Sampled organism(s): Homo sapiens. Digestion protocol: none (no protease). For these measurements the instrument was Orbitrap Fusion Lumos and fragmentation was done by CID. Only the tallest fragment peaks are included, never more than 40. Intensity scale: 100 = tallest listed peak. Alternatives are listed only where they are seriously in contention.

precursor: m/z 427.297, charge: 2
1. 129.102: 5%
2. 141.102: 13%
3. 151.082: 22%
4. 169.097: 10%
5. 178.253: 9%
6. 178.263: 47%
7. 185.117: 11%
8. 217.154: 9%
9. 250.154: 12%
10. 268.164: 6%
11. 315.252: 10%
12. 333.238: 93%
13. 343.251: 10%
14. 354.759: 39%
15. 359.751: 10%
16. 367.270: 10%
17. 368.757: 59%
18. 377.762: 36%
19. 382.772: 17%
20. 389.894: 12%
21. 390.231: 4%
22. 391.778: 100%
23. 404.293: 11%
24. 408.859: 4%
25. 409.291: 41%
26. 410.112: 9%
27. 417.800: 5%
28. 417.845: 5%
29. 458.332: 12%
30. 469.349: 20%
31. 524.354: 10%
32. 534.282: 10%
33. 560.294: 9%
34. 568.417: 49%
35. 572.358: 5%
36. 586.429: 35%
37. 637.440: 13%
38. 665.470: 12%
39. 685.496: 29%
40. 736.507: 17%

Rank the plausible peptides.
APVKKLVV
Probability: 99%
Other possibilities: n/a

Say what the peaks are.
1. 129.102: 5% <unknown>
2. 141.102: 13% <a2>
3. 151.082: 22% <unknown>
4. 169.097: 10% <b2>
5. 178.253: 9% <unknown>
6. 178.263: 47% <unknown>
7. 185.117: 11% <unknown>
8. 217.154: 9% <y2>
9. 250.154: 12% <b3-H2O>
10. 268.164: 6% <b3>
11. 315.252: 10% <unknown>
12. 333.238: 93% <unknown>
13. 343.251: 10% <y6++>
14. 354.759: 39% <unknown>
15. 359.751: 10% <b7-H2O++>
16. 367.270: 10% <unknown>
17. 368.757: 59% <b7++>
18. 377.762: 36% <unknown>
19. 382.772: 17% <unknown>
20. 389.894: 12% <unknown>
21. 390.231: 4% <unknown>
22. 391.778: 100% <y7++>
23. 404.293: 11% <unknown>
24. 408.859: 4% <unknown>
25. 409.291: 41% <unknown>
26. 410.112: 9% <unknown>
27. 417.800: 5% <unknown>
28. 417.845: 5% <unknown>
29. 458.332: 12% <y4>
30. 469.349: 20% <internal VKKL>
31. 524.354: 10% <b5>
32. 534.282: 10% <unknown>
33. 560.294: 9% <unknown>
34. 568.417: 49% <unknown>
35. 572.358: 5% <unknown>
36. 586.429: 35% <y5>
37. 637.440: 13% <b6>
38. 665.470: 12% <internal PVKKLV>
39. 685.496: 29% <y6>
40. 736.507: 17% <b7>

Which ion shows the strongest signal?
What appears at m/z 391.778 is y7++, namely the last 7 residues (PVKKLVV), charge 2+.

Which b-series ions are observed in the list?
b2, b3, b5, b6 and b7.